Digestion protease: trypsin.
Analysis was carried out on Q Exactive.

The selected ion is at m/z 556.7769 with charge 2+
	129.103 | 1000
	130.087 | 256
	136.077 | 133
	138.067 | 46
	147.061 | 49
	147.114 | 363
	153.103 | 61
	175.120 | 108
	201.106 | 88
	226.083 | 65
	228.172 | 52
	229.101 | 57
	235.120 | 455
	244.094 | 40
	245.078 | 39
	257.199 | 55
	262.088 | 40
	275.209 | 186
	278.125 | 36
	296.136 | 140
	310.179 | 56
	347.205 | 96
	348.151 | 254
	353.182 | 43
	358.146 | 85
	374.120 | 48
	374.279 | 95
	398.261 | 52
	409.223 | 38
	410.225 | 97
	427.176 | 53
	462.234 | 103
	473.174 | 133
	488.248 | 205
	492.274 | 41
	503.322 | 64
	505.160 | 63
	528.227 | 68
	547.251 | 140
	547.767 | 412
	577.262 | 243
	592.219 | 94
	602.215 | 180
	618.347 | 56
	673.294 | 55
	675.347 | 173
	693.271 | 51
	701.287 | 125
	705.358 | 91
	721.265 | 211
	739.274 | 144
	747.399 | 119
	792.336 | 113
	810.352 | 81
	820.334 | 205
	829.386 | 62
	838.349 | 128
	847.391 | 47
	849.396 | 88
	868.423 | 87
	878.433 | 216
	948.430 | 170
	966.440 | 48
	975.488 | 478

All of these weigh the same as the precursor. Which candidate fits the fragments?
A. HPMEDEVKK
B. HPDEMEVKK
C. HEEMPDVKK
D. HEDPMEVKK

The answer is A. b and y ions matched to peaks: 13 for A, 11 for B, 8 for C and 9 for D.

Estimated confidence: high, 99%
Explained peaks: y(1)-H2O+ 129.10; y(8)+ 975.49; b(2)+ 235.12; precursor-H2O++ 547.77; y(1)+ 147.11; y(1)-NH3+ 130.09; b(3)-H2O+ 348.15; y(7)+ 878.43; b(6)-H2O+ 721.27; b(7)-H2O+ 820.33; y(8)++ 488.25; y(2)+ 275.21; int. PMEDE 602.22; b(8)-H2O+ 948.43; b(6)+ 739.27; int. PMED 473.17; b(7)+ 838.35; int. PMEDEV 701.29; y(6)+ 747.40; y(3)+ 374.28; b(5)-H2O+ 592.22; int. PM-CO 201.11; int. PME 358.15; a(7)+ 810.35; y(4)+ 503.32; int. MEDE 505.16; int. PM 229.10; y(5)+ 618.35; y(2)-H2O+ 257.20; int. VK 228.17; b(8)+ 966.44; int. EDE 374.12; int. ED 245.08